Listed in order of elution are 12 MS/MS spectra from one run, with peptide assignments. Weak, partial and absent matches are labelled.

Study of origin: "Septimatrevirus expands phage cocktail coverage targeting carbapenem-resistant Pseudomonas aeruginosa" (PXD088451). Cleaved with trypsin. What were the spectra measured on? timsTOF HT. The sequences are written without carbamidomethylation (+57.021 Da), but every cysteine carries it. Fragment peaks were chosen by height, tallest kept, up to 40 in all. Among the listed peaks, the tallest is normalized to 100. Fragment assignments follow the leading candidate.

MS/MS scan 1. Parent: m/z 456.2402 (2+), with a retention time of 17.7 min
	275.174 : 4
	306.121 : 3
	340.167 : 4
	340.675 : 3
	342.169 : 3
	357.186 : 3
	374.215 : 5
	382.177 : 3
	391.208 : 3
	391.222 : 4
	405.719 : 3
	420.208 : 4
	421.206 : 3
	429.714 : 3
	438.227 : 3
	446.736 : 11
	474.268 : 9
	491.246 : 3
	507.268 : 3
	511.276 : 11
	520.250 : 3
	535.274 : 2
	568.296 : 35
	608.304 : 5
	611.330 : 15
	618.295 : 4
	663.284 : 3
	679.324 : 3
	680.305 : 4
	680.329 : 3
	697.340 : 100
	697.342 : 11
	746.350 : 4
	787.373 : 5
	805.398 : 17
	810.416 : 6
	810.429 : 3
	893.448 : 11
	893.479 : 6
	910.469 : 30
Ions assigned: 697.340 (y(6)), 568.296 (y(5)), 511.276 (y(4)), 810.416 (y(7)), 374.215 (y(3)), 340.167 (y(6)-H2O^2), 357.186 (y(3)-NH3), 679.324 (y(6)-H2O), 405.719 (y(7)^2), 520.250 (b(5)-H2O)
Ranked matches:
  TIEGHAQR, probability 95%
Precursor mass error: +4.1 ppm
Explained intensity: 48%
Order taken from the database: A6-R8

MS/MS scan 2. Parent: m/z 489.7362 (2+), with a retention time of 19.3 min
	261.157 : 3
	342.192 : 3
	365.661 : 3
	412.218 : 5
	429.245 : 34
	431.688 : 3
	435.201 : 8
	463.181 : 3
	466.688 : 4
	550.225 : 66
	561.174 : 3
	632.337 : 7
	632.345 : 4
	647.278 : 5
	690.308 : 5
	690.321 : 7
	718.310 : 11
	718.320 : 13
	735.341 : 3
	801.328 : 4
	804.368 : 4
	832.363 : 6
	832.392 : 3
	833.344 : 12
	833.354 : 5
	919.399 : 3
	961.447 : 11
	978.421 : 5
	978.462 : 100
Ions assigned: 550.225 (b(4)), 429.245 (y(4)), 718.320 (b(6)), 435.201 (b(3)), 690.321 (a(6)), 832.363 (b(7)), 647.278 (b(5)), 412.218 (y(4)-NH3), 804.368 (a(7)), 261.157 (y(2))
Ranked matches:
  RYDDPANK, probability 85%
Precursor mass error: +1.2 ppm
Explained intensity: 44%
Order taken from the database: R1-D3

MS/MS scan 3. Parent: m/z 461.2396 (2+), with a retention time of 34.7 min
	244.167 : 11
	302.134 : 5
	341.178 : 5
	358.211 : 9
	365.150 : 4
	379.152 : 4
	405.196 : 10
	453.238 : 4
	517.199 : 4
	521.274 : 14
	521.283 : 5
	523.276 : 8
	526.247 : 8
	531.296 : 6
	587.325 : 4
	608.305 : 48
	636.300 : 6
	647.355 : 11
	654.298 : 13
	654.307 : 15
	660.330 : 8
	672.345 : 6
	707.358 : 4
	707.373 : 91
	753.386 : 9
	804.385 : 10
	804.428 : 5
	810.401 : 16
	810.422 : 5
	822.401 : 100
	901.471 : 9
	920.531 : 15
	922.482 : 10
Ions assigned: 822.401 (y(7)), 707.373 (y(6)), 608.305 (y(5)), 521.274 (y(4)), 244.167 (y(2)), 804.385 (y(7)-H2O), 358.211 (y(3)), 302.134 (int(DVS))
Ranked matches:
  VDVSYNPK, probability 99%
Precursor mass error: +4.7 ppm
Explained intensity: 60%
Order taken from the database: P7-K8

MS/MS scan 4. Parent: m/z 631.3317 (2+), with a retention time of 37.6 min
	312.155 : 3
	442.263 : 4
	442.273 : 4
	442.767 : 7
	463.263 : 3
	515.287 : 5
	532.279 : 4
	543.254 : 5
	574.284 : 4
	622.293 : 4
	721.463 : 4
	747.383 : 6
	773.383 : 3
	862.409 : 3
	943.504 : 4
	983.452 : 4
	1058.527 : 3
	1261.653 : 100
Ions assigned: 1261.653 (precursor), 747.383 (b(6)), 515.287 (y(5)), 943.504 (b(8)), 532.279 (b(4)), 1058.527 (b(9))
Ranked matches:
  RFEVSQPVDGK, probability 80%

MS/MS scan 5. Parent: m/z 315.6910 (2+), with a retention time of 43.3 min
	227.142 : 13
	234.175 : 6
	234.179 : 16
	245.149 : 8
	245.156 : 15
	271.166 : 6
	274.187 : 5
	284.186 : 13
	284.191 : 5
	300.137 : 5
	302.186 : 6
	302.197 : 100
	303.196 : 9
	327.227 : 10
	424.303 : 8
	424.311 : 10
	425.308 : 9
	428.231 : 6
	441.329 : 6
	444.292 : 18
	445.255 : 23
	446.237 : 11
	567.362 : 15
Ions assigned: none made
Ranked matches: unknown

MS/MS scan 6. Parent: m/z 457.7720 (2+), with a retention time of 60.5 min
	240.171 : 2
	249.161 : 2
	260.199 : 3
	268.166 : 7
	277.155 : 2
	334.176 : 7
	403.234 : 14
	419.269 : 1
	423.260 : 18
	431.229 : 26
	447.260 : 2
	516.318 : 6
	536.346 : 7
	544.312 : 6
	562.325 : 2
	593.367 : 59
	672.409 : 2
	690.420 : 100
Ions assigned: none made
Ranked matches: no reliable match

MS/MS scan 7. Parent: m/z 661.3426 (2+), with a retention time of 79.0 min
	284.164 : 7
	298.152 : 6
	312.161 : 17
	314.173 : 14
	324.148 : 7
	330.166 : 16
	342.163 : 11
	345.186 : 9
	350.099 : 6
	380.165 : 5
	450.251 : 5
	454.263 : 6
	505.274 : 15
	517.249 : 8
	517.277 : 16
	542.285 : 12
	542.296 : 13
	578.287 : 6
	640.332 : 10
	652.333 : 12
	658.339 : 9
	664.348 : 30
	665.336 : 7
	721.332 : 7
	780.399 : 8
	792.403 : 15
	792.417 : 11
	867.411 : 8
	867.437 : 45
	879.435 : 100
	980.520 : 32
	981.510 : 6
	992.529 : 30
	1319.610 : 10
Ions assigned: none made
Ranked matches: no peptide assigned

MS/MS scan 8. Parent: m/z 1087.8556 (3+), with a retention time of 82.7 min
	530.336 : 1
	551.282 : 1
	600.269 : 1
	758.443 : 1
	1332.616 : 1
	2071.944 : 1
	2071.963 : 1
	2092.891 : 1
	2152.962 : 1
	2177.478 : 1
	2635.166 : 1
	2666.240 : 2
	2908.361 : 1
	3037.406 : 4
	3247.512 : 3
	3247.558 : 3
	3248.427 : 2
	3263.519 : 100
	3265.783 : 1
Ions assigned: none made
Ranked matches: none found

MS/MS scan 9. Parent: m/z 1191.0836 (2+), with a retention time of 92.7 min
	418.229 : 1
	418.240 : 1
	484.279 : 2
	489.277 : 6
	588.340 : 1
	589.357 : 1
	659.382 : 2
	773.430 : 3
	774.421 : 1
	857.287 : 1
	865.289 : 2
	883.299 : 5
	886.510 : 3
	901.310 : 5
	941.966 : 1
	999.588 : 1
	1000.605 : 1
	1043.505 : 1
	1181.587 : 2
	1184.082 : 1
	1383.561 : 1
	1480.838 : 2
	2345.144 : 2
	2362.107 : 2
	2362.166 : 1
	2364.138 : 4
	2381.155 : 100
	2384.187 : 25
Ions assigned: 2381.155 (precursor), 773.430 (y(8)), 659.382 (y(7)), 588.340 (y(6))
Ranked matches:
  HFCNFAWLFLASNNAQVSALA, probability 60%

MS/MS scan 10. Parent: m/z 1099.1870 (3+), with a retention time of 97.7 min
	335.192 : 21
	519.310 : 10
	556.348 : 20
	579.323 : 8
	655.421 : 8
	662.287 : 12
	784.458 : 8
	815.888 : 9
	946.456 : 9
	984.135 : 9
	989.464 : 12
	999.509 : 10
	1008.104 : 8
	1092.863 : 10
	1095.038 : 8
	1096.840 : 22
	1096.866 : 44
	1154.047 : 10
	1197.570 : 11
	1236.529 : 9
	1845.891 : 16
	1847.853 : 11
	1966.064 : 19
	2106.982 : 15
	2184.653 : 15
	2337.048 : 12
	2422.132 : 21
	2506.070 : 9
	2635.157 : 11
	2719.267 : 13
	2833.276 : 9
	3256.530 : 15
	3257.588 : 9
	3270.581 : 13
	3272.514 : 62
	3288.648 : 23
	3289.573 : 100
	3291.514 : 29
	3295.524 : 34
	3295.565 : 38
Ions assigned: none made
Ranked matches: not identified

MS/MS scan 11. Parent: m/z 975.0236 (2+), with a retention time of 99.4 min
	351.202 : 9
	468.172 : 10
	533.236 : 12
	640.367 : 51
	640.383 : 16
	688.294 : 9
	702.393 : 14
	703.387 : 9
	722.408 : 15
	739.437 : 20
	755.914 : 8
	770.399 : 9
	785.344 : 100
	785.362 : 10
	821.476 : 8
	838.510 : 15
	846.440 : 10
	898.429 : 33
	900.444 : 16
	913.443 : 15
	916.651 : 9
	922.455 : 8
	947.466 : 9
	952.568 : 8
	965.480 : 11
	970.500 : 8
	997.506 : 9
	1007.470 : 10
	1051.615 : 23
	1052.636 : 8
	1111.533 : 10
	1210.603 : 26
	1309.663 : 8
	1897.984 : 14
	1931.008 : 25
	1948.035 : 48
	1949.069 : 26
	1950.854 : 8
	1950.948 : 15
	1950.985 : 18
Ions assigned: none made
Ranked matches: no confident match

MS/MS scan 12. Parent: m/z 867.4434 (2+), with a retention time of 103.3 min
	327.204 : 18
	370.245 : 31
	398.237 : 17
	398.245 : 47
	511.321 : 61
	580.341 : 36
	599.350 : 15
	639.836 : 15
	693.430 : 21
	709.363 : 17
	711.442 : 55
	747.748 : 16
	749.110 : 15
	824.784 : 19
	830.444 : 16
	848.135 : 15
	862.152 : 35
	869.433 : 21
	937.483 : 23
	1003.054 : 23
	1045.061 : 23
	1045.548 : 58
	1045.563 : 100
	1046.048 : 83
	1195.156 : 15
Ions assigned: none made
Ranked matches: no reliable match